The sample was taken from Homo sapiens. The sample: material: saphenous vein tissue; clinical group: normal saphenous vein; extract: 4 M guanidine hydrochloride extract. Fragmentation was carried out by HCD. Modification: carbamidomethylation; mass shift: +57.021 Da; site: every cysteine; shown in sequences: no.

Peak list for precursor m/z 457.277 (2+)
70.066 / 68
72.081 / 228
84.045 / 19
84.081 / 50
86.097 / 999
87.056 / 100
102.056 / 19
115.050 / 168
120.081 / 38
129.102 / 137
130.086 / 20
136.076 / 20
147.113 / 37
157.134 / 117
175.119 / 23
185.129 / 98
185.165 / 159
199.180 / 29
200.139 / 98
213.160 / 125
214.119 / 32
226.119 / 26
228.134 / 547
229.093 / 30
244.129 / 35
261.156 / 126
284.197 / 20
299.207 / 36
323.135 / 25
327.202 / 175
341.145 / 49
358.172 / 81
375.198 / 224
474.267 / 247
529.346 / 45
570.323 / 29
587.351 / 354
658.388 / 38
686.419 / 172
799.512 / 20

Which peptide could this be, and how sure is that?
(+43.01)-ALVLVNNK
Estimated probability: 0.99

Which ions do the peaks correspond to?
Imm-V = 72.081; Imm-K-NH3 = 84.081; Imm-L/I = 86.097; a1+ = 87.056; b1+ = 115.050; y1-H2O+ = 129.102; y1-NH3+ = 130.086; y1+ = 147.113; int LV-CO = 185.165; a2+ = 200.139; int LV = 213.160; int VN = 214.119; b2+ = 228.134; int NN = 229.093; y2-NH3+ = 244.129; y2+ = 261.156; a3+ = 299.207; b3+ = 327.202; y3-NH3+ = 358.172; y3+ = 375.198; y4+ = 474.267; y5-NH3+ = 570.323; y5+ = 587.351; y6+ = 686.419

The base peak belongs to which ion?
That peak, m/z 86.097, is Imm-L/I: the immonium ion of leucine or isoleucine.

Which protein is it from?
Biglycan (BGN, P21810), residues 118 to 125.

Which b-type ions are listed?
b1, b2 and b3.

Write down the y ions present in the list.
y1, y2, y3, y4, y5 and y6.